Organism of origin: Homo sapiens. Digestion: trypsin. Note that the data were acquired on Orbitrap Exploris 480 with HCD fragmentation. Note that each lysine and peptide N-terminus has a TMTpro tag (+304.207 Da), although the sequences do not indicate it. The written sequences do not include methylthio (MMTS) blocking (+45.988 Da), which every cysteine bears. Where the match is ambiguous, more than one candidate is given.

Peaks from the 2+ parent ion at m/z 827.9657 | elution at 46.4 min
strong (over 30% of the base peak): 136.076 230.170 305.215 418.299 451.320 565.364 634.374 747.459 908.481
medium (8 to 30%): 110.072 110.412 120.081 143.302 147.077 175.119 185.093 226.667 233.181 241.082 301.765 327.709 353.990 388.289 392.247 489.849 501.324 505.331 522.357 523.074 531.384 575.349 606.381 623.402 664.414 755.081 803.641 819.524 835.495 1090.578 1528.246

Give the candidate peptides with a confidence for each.
SIELPMDNK, probability 99%

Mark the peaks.
305.215 tag ion, 392.247 b1, 451.320 y1, 505.331 b2, 565.364 y2, 606.381 a3, 634.374 b3, 747.459 b4, 908.481 y5, 1090.578 b7

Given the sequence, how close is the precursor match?
The calculated m/z equals 827.9701; accordingly, the error equals -5.3 ppm.